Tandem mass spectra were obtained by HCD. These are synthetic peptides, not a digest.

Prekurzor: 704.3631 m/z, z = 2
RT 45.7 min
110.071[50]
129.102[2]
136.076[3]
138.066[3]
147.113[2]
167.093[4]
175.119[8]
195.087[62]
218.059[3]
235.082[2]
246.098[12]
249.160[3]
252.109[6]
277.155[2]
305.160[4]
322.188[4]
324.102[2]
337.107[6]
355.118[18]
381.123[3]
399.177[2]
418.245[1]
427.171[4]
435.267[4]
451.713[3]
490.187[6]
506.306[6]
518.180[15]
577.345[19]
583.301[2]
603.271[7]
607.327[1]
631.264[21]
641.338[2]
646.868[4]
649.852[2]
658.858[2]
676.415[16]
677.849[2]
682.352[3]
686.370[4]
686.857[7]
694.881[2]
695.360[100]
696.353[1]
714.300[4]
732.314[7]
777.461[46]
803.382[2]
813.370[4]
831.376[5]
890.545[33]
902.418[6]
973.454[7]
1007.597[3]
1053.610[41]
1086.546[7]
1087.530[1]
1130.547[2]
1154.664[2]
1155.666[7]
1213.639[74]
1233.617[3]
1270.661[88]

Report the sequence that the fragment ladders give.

In neutral form, the 2+ precursor at m/z 704.3631 has a mass of 1406.712 Da.

y series from the C-terminal end, starting value H2O + H+ (19.018):
y1 175.119: +156.101 = R
y2 322.188: +147.069 = F
y3 435.267: +113.079 = L/I
y4 506.306: +71.039 = A
y5 577.345: +71.039 = A
y6 676.415: +99.070 = V
y7 777.461: +101.046 = T
y8 890.545: +113.084 = L/I
y9 1053.610: +163.065 = Y
y10 1213.639: +160.029 = C(+57.02)
y11 1270.661: +57.022 = G
MH+ exceeds the last y ion by 137.06, corresponding to H

For the b series, read from the N-terminus and start from a proton (1.007):
b2 195.087: +194.080 = a gap that could be G + H
b3 355.118: +160.031 = C(+57.02)
b4 518.180: +163.062 = Y
b5 631.264: +113.084 = L/I
b6 732.314: +101.050 = T
b7 831.376: +99.062 = V
b8 902.418: +71.042 = A
b9 973.454: +71.036 = A
b10 1086.546: +113.092 = L/I
b11 1233.617: +147.071 = F
The gap from the last b ion to the whole peptide (MH+, less water) is 156.09, which corresponds to R

Assigned peptide HGC[+57.0215]YLTVAAIFR, theoretical mass 1406.713 Da. The ladders do not distinguish L from I.

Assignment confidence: high
Annotated peaks: 175.119: y1, 322.188: y2, 435.267: y3, 506.306: y4, 577.345: y5, 676.415: y6, 777.461: y7, 890.545: y8, 1053.610: y9, 1213.639: y10, 607.327: y10^2+, 1270.661: y11, 195.087: b2, 355.118: b3, 518.180: b4, 631.264: b5, 732.314: b6, 831.376: b7, 902.418: b8, 451.713: b8^2+, 973.454: b9, 1086.546: b10, 1233.617: b11, 305.160: y2-NH3, 418.245: y3-NH3, 337.107: b3-H2O, 714.300: b6-H2O, 813.370: b7-H2O, 167.093: a2, 490.187: a4, 603.271: a5, 803.382: a7, 695.360: prec-H2O^2+, 218.059: internal GC[+57.0215], 249.160: internal YL-CO, 277.155: internal YL, 324.102: internal C[+57.0215]Y, 381.123: internal GC[+57.0215]Y, 110.071: H immonium, 136.076: Y immonium